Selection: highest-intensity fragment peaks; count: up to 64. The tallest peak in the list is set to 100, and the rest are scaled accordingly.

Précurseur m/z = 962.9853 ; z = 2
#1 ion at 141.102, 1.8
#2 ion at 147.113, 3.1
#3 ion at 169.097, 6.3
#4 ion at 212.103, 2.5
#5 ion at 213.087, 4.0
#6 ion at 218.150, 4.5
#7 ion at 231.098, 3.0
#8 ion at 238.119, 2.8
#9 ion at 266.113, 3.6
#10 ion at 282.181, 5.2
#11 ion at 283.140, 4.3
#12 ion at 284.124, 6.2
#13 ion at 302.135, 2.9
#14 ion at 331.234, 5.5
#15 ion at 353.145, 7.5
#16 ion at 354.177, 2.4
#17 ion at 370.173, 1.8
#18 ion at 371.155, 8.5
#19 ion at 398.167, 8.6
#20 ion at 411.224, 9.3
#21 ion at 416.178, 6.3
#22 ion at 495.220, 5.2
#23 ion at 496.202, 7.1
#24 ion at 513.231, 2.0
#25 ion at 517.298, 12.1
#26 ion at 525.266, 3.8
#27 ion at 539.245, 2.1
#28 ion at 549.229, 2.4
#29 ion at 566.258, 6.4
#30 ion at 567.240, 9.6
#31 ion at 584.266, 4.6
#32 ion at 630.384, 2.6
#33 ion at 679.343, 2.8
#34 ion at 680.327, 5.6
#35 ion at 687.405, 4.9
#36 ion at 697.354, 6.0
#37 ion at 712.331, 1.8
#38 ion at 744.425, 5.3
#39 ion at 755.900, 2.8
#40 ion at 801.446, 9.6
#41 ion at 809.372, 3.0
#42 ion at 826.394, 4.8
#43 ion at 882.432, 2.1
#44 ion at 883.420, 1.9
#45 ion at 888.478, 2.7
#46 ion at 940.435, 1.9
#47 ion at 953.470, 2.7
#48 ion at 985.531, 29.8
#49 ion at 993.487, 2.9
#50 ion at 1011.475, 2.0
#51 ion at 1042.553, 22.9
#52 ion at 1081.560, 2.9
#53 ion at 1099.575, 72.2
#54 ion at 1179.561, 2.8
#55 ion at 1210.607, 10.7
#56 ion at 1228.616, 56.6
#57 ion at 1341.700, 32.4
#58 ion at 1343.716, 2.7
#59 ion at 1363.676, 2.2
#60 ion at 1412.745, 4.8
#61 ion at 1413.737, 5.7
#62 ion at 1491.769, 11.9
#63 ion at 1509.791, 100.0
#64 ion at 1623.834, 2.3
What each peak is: 141.102 int PA-CO | 147.113 y1 | 169.097 int PA | 212.103 int NP | 213.087 b2-H2O | 218.150 y2 | 231.098 b2 | 282.181 int PAL | 283.140 int ANP | 284.124 b3-H2O | 302.135 b3 | 331.234 y3 | 354.177 int ANPA | 398.167 b4-H2O | 411.224 int PALE | 416.178 b4 | 495.220 b5-H2O | 496.202 b5-NH3 | 513.231 b5 | 517.298 y5 | 525.266 int PALEGG | 566.258 b6-H2O | 567.240 b6-NH3 | 584.266 b6 | 630.384 y6 | 679.343 b7-H2O | 680.327 b7-NH3 | 687.405 y7 | 697.354 b7 | 744.425 y8 | 801.446 y9 | 809.372 b8-NH3 | 826.394 b8 | 883.420 b9 | 888.478 y10 | 940.435 b10 | 985.531 y11 | 1042.553 y12 | 1081.560 y13-H2O | 1099.575 y13 | 1210.607 y14-H2O | 1228.616 y14 | 1341.700 y15 | 1412.745 y16 | 1413.737 y16 M+1 | 1491.769 y17-H2O | 1509.791 y17 | 1623.834 y18
Best candidate: ETANPALEGGPSGGGIGELAK [confident]
Mods: none; Monoisotopic mass: 1923.9538 Da; Backbone bonds with an ion: 18 of 20; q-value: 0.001; Neutral mass: 1923.956 Da; Residues whose order the peaks leave open: E1-T2, G17-E18

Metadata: The sample under study is from Apis mellifera. Proteo-transcriptomic and comparative genomic study of the origin of bee venom genes across hymenopteran genomes. This dataset holds a single shotgun proteomics run of crude honeybee venom used to validate transcriptome-predicted venom proteins. Sample conditions: material: crude venom. The sample was digested using trypsin. The spectra were recorded on Q Exactive HF-X.